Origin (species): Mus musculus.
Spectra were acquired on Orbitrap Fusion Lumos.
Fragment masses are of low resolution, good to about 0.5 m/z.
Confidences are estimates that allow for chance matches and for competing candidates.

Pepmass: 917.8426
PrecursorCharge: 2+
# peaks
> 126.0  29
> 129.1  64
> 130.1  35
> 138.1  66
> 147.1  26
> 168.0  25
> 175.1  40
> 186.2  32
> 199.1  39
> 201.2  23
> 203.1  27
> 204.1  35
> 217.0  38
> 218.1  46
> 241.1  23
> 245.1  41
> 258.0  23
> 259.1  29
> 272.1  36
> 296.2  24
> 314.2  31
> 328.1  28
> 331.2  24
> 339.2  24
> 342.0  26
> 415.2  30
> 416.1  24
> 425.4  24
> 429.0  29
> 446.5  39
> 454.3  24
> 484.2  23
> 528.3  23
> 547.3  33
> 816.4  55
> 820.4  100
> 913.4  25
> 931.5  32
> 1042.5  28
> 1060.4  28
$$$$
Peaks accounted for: 147.1 = y1 | 218.1 = y2 | 331.2 = y3 | 446.5 = y4 | 547.3 = y5 | 217.0 = b2 | 129.1 = y1-H2O | 201.2 = y2-NH3 | 816.4 = y8-H3PO4 | 931.5 = y9-H3PO4 | 1060.4 = y10-H3PO4 | 199.1 = b2-H2O | 314.2 = b3-H2O or y3-NH3
Best match: ESDEDTEDAS[Phospho]ETDLAK (prob. 98%)
Modifications: phosphorylation on S10
Chemical formula: C68H108N17O40P
Monoisotopic mass: 1833.6677 Da
Bonds covered: 6 of 15
Source protein: Sin3 histone deacetylase corepressor complex component SDS3 (Suds3, Q8BR65)
Species: Mus musculus
Order not fixed by the main ion series: E1-S2, D3-E11